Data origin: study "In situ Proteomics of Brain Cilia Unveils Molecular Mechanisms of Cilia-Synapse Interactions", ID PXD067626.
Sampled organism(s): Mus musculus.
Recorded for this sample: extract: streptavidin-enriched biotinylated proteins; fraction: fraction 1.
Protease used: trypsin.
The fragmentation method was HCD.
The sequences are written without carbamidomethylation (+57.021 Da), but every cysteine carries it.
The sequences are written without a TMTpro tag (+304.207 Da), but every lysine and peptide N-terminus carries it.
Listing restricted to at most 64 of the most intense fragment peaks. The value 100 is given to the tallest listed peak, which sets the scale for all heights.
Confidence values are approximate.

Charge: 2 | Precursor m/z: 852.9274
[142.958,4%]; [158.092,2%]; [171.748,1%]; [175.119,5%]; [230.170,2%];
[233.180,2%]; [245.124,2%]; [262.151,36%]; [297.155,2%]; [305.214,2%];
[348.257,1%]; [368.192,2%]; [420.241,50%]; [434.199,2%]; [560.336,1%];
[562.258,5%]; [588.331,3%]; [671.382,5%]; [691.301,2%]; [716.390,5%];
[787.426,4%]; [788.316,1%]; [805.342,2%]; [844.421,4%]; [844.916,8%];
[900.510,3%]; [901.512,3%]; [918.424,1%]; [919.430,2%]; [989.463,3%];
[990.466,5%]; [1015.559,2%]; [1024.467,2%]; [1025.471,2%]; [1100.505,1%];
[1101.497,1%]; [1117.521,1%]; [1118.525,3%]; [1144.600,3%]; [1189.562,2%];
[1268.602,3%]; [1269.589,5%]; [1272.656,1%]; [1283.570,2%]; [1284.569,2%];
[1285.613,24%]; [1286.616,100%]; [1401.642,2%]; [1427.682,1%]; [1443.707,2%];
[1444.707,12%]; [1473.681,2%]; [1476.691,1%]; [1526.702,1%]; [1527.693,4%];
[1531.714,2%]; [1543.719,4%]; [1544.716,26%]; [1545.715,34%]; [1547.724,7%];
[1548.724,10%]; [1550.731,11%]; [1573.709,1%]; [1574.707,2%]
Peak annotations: {"158.09": "y1-NH3", "175.12": "y1", "245.12": "y2-NH3", "262.15": "y2", "297.16": "PAQ internal", "305.21": "tag ion", "368.19": "PAQA internal", "420.24": "b1", "434.20": "y4", "560.34": "a3", "562.26": "y5", "588.33": "b3", "691.30": "y6", "716.39": "b4", "787.43": "b5", "788.32": "y7-NH3", "805.34": "y7", "844.42": "precursor-NH3++", "900.51": "b6", "918.42": "y8", "989.46": "y9", "1100.51": "y10-NH3", "1117.52": "y10", "1285.61": "y12", "1443.71": "b11"}
ID: DPAQALNEQGDSR (confidence 0.99)
Modified residues: only the fixed ones
Molecular formula: C63[13C]7H114N20[15N]2O27
Calculated mass: 1703.8399 Da
Mass error: +0.2 ppm
Share of listed intensity explained: 37%
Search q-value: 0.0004
Protein match: WD repeat and FYVE domain-containing protein 3 (Wdfy3, Q6VNB8)
Measured neutral mass: 1703.840 Da